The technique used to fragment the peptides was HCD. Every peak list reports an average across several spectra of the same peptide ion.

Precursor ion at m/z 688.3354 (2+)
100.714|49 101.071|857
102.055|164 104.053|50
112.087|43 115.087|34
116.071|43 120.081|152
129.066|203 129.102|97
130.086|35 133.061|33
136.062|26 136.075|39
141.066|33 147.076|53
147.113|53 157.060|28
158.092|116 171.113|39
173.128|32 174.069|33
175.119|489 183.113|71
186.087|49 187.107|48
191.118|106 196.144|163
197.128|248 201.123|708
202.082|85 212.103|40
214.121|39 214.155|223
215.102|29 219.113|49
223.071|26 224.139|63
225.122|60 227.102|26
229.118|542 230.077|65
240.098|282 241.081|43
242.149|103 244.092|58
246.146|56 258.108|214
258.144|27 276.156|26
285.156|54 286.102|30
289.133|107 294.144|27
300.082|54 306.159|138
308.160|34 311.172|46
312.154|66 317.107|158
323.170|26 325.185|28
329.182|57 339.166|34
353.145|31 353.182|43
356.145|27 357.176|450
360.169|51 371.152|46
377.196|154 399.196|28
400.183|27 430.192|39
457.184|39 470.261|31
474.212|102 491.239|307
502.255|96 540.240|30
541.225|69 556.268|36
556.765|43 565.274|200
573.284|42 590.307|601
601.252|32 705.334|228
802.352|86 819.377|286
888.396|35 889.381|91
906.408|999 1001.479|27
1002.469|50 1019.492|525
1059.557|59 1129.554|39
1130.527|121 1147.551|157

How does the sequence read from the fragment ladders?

For the precursor at m/z 688.3354 in charge state 2+, the neutral mass is 1374.656 Da.

y ions, from the C-terminus, starting at water plus a proton (19.018):
y1 175.119: +156.101 = R
y2 306.159: +131.040 = M
y3 377.196: +71.037 = A
y4 491.239: +114.043 = N
y5 590.307: +99.068 = V
y6 705.334: +115.027 = D
y7 819.377: +114.043 = N
y8 906.408: +87.031 = S
y9 1019.492: +113.084 = L/I
y10 1147.551: +128.059 = Q
Gap from the last y ion to MH+: 228.11 = a gap, perhaps D + L/I, or E + V, or M + P

b ions read from the N-terminal end; the starting point is a proton (1.007):
b2 229.118: +228.111 = a gap, perhaps D + L/I, or E + V, or M + P
b3 357.176: +128.058 = Q
b4 470.261: +113.085 = L/I

From these steps alone: {228.111}QLSNDVNAMR. Mass does not tell L from I, so L stands for either.

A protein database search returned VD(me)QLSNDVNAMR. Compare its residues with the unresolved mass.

Gap 228.111 -> VD(me) (228.111)
The whole peptide comes to 1374.656 Da, against 1374.656 measured.

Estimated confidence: secure, 99%
Identified fragments: 175.119 [y1] | 306.159 [y2] | 377.196 [y3] | 491.239 [y4] | 590.307 [y5] | 705.334 [y6] | 819.377 [y7] | 906.408 [y8] | 1019.492 [y9] | 1147.551 [y10] | 229.118 [b2] | 357.176 [b3] | 470.261 [b4] | 158.092 [y1-NH3] | 289.133 [y2-NH3] | 360.169 [y3-NH3] | 474.212 [y4-NH3] | 573.284 [y5-NH3] | 802.352 [y7-NH3] | 888.396 [y8-H2O] | 889.381 [y8-NH3] | 1001.479 [y9-H2O] | 1002.469 [y9-NH3] | 1130.527 [y10-NH3] | 565.274 [y10-H2O++] | 339.166 [b3-H2O] | 201.123 [a2] | 329.182 [a3] | 186.087 [internal-NA] | 187.107 [internal-DV-CO] | 202.082 [internal-SN] | 214.121 [internal-VN] | 214.155 [internal-QL-CO] | 215.102 [internal-DV] | 230.077 [internal-ND] | 242.149 [internal-QL] | 258.108 [internal-D(me)Q] | 285.156 [internal-VNA] | 317.107 [internal-SND] | 400.183 [internal-DVNA] | 430.192 [internal-LSND] | 101.071 [immonium Q] | 104.053 [immonium M] | 112.087 [immonium R-NH3]